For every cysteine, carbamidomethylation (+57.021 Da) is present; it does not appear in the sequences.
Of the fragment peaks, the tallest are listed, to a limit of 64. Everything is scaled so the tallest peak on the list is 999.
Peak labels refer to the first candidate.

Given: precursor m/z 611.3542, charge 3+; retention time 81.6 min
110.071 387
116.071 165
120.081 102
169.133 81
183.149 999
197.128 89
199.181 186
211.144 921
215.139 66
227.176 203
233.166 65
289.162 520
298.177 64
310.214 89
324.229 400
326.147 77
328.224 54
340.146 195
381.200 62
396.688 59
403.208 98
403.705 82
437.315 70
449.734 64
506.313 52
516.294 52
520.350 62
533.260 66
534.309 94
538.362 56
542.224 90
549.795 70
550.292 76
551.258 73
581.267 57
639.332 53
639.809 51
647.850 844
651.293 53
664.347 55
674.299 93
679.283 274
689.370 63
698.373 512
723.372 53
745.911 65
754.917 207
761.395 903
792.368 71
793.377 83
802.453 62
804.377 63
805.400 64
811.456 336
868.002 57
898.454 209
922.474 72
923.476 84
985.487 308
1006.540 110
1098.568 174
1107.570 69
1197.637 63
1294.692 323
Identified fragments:
| m/z | ion |
|---|---|
| 289.162 | y2 |
| 551.258 | y4 |
| 664.347 | y5 |
| 761.395 | y6 |
| 381.200 | y6²⁺ |
| 898.454 | y7 |
| 449.734 | y7²⁺ |
| 985.487 | y8 |
| 1098.568 | y9 |
| 1197.637 | y10 |
| 1294.692 | y11 |
| 647.850 | y11²⁺ |
| 698.373 | y12²⁺ |
| 754.917 | y13²⁺ |
| 811.456 | y14²⁺ |
| 868.002 | y15²⁺ |
| 211.144 | b2 |
| 324.229 | b3 |
| 437.315 | b4 |
| 538.362 | b5 |
| 639.332 | y11-NH3²⁺ |
| 689.370 | y12-H2O²⁺ |
| 745.911 | y13-H2O²⁺ |
| 802.453 | y14-H2O²⁺ |
| 520.350 | b5-H2O |
| 183.149 | a2 |
| 169.133 | internal PV-CO |
| 197.128 | internal PV |
| 199.181 | internal LL-CO |
| 215.139 | internal LT |
| 227.176 | internal LL |
| 298.177 | internal TPV |
| 310.214 | internal PVL |
| 328.224 | internal LLT |
| 110.071 | immonium H |
| 120.081 | immonium F |
Match: PLLLTPVLSHPIFDNR - 0.99
Mods: none
Chemical formula: C86H138N22O22
Cleavages seen: 13 of 15
Source protein: Transcription factor p65 (Rela, Q04207)
Neutral mass: 1831.041 Da

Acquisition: Species sampled: Mus musculus. The digestion used trypsin. Spectra were acquired by HCD fragmentation; the instrument was Orbitrap Exploris 480.